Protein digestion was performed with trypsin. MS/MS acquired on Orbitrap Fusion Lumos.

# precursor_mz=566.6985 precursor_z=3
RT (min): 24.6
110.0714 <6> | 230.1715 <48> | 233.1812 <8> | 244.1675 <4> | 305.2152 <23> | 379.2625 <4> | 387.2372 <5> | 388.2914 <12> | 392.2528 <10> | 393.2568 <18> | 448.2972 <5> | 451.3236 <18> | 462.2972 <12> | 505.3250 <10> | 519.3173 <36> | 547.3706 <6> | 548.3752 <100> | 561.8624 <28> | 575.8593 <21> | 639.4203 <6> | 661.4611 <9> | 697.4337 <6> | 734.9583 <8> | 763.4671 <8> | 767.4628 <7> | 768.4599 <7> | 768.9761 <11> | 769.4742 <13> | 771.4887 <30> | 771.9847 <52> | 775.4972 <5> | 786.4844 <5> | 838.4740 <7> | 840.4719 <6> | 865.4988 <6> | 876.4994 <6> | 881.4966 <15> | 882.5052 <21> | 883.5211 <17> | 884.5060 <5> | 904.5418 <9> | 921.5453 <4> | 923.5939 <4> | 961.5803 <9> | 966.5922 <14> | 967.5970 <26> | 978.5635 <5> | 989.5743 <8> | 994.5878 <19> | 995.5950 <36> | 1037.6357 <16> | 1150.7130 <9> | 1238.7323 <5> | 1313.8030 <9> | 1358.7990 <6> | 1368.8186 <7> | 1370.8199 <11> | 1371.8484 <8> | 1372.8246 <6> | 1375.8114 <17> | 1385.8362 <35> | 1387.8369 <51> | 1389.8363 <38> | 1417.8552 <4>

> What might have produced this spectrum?
[TMTpro]-GK[TMTpro]ENLPK[TMTpro] (very strong, 98%)

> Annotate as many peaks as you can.
451.3236 is y1, 548.3752 is y2, 661.4611 is y3, 775.4972 is y4, 904.5418 is y5, 923.5939 is b3, 462.2972 is b3 2+, 1037.6357 is b4, 519.3173 is b4 2+, 1150.7130 is b5, 575.8593 is b5 2+, 305.2152 is cleaved tag

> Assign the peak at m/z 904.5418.
m/z 904.5418, ion y5, the last 5 residues (ENLPK), charge 1+.

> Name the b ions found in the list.
b3, b4 and b5.

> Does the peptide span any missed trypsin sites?
No cut occurred after K2, so the count is 1.